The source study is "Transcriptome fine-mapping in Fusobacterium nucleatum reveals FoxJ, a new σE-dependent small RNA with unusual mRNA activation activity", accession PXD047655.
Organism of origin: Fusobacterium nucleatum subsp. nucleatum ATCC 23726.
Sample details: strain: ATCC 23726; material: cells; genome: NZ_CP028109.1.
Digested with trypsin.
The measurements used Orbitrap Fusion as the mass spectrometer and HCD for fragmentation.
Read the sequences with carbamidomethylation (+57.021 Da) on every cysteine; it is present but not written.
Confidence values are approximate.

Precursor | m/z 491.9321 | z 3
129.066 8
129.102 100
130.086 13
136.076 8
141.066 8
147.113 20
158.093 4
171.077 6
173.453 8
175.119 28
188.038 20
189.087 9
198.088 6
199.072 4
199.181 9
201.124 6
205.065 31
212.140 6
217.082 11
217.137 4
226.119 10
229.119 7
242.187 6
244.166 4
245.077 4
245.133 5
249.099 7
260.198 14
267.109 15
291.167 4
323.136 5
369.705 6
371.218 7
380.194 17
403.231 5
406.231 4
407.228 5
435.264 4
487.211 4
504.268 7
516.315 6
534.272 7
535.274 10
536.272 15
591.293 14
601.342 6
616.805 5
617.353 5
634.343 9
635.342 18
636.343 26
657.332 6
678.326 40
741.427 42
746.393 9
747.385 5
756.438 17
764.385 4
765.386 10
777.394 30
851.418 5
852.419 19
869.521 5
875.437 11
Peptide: KDINIEEKDIEK, 0.60; else EHKGEIENIYLK isolated at M+1, 0.15; else other, 0.25
More than one sequence is compatible with the scan.
Observed mass: 1472.774 Da
What each peak is, assuming the first: 147.113 y1+, 504.268 y4+, 129.102 y1-H2O+, 130.086 y1-NH3+, 226.119 b2-H2O+, 534.272 b9-H2O++